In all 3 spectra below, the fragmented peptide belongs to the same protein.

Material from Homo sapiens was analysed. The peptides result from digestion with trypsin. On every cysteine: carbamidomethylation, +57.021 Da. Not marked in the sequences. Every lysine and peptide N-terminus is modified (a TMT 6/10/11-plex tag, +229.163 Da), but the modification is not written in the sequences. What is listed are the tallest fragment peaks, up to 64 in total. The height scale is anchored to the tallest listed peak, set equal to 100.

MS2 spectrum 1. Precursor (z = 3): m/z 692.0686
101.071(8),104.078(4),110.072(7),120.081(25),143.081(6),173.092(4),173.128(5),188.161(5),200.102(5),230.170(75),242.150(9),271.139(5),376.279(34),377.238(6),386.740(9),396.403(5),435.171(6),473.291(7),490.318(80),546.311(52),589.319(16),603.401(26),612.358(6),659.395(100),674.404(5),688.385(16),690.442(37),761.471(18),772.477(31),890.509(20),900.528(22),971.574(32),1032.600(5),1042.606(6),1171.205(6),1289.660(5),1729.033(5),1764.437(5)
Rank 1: STQLLQAAAAEASLNK [secure]
Peak assignments:
659.40  b4+
490.32  y2+
230.17  intact tag
546.31  b3+
690.44  y4+
376.28  y1+
971.57  b7+
772.48  b5+
603.40  y3+
900.53  b6+
890.51  y6+
761.47  y5+
242.15  int QL
101.07  imm(Q)
473.29  y2-NH3+
143.08  int AA
1042.61  b8+
1032.60  y8+
200.10  int QA
271.14  int QAA

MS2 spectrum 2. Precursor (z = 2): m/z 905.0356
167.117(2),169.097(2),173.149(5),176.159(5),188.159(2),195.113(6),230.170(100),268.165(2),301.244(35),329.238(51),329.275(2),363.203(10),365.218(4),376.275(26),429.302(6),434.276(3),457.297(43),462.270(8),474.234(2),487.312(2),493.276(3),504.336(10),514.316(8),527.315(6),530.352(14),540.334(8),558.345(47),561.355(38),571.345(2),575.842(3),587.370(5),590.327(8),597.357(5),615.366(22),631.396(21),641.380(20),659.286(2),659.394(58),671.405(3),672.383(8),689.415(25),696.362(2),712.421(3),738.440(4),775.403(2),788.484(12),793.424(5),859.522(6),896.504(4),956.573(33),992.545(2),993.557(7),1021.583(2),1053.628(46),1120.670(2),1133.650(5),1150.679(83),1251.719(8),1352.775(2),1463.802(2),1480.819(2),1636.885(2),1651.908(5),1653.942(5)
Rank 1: VQTTPPPAVQGQK [secure]
Peak assignments:
230.17  intact tag
1150.68  y9+
659.39  b4+
329.24  b1+
558.35  b3+
1053.63  y8+
457.30  b2+
561.36  y3+
301.24  a1+
956.57  y7+
376.28  y1+
689.42  y4+
631.40  a4+
641.38  b4-H2O+
530.35  a3+
788.48  y5+
504.34  y2+
363.20  int PPPA
1251.72  y10+
462.27  int PPPAV
590.33  int PPPAVQ
540.33  b3-H2O+
672.38  y4-NH3+
195.11  int PP
527.32  y8++
429.30  a2+
859.52  y6+
1133.65  y9-NH3+
365.22  int PPAV
738.44  b5-H2O+
575.84  y9++
493.28  int PPAVQ
671.41  y4-H2O+
1021.58  b8+
169.10  int PA
1463.80  y12-NH3+
268.17  int PAV
1352.78  y11+
1480.82  y12+
487.31  y2-NH3+
167.12  int PP-CO

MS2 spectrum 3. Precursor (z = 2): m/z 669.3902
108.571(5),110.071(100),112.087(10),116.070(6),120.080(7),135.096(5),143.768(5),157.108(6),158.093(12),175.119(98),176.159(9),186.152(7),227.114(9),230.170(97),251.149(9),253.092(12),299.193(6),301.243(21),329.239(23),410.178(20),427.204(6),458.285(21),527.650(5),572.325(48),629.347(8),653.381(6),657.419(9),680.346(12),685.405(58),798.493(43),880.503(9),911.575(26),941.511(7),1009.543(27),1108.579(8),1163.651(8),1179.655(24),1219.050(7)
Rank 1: VENILLHDR [secure]
Peak assignments:
110.07  imm(H)
175.12  y1+
230.17  intact tag
685.41  b4+
572.33  b3+
798.49  b5+
1009.54  y8+
911.58  b6+
329.24  b1+
458.29  b2+
301.24  a1+
410.18  y3-NH3+
253.09  int HD
158.09  y1-NH3+
112.09  imm(R-NH3)
880.50  y7+
251.15  int LH
1163.65  b8+
427.20  y3+
157.11  y1-H2O+
653.38  y5+

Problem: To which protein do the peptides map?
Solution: AP2-associated protein kinase 1 (AAK1, Q2M2I8).

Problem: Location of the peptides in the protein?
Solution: VENILLHDR (179-187), VQTTPPPAVQGQK (603-615), STQLLQAAAAEASLNK (652-667).

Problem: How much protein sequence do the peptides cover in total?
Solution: Of 961 residues, they cover 38 (4%).